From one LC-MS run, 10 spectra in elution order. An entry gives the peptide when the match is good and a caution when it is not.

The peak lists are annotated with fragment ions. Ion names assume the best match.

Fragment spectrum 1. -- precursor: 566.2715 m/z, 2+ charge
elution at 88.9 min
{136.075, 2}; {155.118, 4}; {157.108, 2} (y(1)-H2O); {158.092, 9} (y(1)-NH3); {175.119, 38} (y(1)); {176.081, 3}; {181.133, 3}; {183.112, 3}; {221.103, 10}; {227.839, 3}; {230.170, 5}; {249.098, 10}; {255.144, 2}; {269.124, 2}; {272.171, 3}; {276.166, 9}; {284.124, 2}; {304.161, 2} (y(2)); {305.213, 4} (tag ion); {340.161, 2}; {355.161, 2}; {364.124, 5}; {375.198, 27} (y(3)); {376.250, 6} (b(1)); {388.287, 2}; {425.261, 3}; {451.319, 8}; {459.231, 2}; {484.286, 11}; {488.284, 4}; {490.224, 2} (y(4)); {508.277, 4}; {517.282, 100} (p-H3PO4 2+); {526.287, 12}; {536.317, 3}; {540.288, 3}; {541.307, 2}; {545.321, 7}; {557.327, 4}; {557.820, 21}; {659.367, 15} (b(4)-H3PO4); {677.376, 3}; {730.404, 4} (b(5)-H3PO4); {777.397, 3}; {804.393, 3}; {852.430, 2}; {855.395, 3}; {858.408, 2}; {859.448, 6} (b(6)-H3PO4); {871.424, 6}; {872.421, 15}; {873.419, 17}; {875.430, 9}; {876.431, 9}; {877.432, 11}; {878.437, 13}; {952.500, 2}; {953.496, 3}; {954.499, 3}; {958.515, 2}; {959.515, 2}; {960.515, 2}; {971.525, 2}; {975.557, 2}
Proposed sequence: (tmtpro)-AVS(ph)DAER
Assignment confidence: 85%
Precursor mass error: -0.8 ppm
Protein's organism: Homo sapiens

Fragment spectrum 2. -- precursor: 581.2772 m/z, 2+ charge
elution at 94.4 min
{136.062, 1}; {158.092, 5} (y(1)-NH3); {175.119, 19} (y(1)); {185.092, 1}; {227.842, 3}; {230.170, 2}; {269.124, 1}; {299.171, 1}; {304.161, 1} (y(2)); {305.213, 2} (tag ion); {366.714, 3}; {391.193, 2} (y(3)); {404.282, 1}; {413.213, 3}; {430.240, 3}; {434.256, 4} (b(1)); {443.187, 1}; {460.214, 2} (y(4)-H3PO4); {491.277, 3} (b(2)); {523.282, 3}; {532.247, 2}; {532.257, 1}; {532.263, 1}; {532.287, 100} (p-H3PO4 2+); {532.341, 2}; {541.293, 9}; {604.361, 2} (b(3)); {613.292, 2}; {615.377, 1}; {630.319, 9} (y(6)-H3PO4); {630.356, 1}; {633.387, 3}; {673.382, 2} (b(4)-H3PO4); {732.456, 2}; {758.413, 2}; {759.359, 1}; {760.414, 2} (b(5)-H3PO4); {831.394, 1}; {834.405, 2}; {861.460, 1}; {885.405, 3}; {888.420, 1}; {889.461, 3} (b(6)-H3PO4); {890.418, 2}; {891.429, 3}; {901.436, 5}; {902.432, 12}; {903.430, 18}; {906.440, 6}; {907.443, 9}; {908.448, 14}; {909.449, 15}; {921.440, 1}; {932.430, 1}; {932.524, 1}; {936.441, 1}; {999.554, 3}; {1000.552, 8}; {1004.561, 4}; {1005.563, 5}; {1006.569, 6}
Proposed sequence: (tmtpro)-EGLS(ph)SER
Assignment confidence: 50%
Likely co-fragmented peptide: (tmtpro)-VQTVPSAR, 2+, precursor 581.35. Ions: 430.240 = y(4); 532.341 = b(2); 630.356 = y(6); 633.387 = b(3); 732.456 = b(4); 758.413 = y(7)

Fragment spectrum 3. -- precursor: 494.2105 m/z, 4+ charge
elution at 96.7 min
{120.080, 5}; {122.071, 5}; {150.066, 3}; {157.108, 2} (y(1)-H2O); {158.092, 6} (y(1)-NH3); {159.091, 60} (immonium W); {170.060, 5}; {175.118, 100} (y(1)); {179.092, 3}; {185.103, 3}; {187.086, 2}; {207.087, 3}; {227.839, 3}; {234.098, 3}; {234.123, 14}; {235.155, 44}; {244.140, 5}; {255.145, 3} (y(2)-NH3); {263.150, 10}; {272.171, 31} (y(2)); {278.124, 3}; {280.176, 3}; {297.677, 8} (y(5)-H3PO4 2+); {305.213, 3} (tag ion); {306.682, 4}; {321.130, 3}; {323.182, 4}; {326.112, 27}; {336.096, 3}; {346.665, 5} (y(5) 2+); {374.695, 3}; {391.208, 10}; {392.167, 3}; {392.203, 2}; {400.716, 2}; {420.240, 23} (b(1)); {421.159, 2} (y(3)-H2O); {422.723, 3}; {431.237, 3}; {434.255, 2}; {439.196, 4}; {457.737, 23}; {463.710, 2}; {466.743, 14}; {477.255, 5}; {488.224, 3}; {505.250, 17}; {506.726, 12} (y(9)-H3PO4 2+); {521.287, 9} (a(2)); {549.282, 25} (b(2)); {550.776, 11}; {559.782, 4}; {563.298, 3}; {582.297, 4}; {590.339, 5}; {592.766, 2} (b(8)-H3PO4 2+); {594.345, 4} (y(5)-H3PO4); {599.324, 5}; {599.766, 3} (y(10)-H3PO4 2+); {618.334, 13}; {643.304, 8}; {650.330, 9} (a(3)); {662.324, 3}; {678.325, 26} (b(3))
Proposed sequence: (tmtpro)-DEEWGGHS(ph)PRS(ph)PR
Assignment confidence: 85%
Precursor mass error: -1.3 ppm
Protein's organism: Homo sapiens

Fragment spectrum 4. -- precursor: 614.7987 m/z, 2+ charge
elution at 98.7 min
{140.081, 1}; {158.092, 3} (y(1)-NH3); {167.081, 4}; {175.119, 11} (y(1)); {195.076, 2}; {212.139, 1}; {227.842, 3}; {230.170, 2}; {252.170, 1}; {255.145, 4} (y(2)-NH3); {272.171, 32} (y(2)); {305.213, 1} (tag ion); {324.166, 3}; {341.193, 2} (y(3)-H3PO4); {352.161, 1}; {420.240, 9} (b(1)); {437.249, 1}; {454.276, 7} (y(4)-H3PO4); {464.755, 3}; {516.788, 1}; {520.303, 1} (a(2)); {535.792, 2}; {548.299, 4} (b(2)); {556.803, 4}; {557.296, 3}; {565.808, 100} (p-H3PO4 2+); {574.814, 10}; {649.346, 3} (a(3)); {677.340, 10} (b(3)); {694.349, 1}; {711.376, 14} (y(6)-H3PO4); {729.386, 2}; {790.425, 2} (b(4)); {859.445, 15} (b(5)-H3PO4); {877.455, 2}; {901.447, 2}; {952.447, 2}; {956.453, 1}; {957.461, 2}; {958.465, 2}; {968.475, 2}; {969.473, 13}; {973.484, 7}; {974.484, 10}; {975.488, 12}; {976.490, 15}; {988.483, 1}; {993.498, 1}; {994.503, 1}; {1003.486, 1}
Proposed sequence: (tmtpro)-DQELS(ph)PR
Assignment confidence: 90%
Precursor mass error: +0.6 ppm
Protein's organism: Homo sapiens

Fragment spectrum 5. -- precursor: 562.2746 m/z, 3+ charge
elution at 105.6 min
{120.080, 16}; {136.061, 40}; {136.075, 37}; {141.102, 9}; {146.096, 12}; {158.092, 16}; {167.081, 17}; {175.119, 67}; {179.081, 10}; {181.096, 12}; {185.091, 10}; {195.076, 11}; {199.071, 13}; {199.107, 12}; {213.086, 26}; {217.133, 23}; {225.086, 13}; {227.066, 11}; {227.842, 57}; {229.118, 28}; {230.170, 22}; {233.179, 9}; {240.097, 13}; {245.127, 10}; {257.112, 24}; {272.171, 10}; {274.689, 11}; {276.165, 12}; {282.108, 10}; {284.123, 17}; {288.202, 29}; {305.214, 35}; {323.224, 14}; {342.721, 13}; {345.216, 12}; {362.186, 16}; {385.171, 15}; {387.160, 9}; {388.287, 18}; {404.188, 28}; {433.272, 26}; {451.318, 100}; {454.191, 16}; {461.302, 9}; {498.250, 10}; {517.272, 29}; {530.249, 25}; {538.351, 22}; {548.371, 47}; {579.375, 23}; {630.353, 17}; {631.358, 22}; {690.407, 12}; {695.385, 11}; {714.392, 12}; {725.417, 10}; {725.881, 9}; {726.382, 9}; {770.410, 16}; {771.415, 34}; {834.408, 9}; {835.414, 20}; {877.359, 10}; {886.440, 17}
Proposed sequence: none found

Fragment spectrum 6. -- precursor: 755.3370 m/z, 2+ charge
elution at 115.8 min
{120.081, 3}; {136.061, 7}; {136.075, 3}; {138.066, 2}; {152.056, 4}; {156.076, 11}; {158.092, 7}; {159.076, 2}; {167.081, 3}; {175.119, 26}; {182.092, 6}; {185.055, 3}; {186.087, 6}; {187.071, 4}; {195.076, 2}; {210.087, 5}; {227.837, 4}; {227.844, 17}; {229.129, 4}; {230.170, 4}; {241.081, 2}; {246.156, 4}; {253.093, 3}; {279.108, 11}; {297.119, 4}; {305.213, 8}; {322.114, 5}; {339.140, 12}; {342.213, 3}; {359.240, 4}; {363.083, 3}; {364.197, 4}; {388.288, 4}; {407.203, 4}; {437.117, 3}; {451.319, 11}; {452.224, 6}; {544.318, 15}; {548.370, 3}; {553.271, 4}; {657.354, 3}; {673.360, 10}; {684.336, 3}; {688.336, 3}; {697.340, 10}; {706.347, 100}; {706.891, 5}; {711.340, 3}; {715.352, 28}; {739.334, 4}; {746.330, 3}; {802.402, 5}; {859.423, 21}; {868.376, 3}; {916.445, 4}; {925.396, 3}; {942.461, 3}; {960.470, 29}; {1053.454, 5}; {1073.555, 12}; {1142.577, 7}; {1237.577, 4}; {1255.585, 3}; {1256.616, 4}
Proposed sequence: unknown

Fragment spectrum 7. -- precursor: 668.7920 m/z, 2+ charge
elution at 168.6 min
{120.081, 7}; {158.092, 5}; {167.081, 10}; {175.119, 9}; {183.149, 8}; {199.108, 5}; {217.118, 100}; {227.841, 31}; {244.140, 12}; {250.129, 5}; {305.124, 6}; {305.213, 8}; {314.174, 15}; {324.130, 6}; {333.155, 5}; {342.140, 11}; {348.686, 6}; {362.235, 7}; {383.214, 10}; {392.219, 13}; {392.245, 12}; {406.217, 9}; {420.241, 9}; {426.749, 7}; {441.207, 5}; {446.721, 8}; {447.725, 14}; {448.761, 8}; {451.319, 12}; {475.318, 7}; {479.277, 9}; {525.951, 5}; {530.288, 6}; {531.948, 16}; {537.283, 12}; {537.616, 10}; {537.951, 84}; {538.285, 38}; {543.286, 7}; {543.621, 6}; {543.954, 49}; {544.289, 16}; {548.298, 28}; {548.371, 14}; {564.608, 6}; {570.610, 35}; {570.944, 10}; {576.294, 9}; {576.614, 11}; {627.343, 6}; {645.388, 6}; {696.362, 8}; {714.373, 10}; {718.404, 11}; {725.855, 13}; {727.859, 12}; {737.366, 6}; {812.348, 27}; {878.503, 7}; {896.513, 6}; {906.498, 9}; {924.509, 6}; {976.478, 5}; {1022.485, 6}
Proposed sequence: no confident match

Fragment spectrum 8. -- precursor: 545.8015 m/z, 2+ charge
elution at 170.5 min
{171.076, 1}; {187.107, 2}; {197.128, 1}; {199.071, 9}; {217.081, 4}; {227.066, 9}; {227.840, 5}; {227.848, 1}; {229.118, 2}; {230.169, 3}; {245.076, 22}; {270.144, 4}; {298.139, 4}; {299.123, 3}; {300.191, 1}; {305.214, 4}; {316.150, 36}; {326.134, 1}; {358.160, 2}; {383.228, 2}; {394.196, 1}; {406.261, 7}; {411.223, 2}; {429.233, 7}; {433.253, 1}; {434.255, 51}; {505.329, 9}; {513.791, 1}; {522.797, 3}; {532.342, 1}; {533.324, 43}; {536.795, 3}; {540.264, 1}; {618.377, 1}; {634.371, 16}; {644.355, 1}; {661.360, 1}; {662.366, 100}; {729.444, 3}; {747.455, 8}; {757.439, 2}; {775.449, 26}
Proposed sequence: no reliable match

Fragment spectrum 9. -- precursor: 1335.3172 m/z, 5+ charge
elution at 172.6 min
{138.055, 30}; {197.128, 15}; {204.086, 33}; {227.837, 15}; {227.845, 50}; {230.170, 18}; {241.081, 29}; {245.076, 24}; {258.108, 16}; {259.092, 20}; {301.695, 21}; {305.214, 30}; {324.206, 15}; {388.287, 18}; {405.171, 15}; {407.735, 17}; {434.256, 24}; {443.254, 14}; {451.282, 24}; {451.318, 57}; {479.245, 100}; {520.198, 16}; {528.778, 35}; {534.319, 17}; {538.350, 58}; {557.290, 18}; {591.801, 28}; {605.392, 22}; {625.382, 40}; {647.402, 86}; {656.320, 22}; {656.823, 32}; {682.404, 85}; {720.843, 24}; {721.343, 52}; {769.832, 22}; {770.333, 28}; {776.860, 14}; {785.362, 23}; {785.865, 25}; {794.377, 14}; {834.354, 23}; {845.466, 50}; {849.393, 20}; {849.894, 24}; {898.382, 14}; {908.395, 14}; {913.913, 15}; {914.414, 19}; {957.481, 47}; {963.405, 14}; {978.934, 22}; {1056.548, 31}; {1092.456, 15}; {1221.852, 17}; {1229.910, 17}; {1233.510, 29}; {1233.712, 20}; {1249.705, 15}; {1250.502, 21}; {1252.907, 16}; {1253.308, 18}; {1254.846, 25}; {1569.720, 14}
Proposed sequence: unknown

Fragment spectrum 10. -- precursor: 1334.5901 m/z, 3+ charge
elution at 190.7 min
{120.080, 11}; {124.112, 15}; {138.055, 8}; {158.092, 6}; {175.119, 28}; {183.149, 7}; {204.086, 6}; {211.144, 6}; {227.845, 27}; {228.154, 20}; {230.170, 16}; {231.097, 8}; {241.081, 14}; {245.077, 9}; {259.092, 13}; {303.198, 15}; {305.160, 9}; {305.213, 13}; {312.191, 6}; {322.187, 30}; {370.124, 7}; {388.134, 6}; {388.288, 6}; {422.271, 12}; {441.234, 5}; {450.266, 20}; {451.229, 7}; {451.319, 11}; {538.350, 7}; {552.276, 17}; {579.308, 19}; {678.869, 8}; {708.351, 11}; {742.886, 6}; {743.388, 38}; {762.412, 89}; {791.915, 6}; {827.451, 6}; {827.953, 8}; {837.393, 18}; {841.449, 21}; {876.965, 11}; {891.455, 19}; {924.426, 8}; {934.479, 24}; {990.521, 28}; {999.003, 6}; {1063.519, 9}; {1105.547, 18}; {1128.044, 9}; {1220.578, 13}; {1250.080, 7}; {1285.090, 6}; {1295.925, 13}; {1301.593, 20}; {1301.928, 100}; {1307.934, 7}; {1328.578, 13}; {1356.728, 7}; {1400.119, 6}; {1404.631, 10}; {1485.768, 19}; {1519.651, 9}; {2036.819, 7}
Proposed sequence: not identified

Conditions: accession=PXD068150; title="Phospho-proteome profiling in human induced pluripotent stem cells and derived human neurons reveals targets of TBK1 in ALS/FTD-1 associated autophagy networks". The specimen is from Homo sapiens. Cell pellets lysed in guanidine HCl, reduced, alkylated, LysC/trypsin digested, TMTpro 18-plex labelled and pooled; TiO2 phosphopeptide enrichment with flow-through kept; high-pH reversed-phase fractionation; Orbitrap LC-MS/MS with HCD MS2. Recorded for this sample: method: TMTpro 18-plex, Orbitrap HCD MS2. Peptides were generated by digestion with trypsin. Fragmentation | HCD.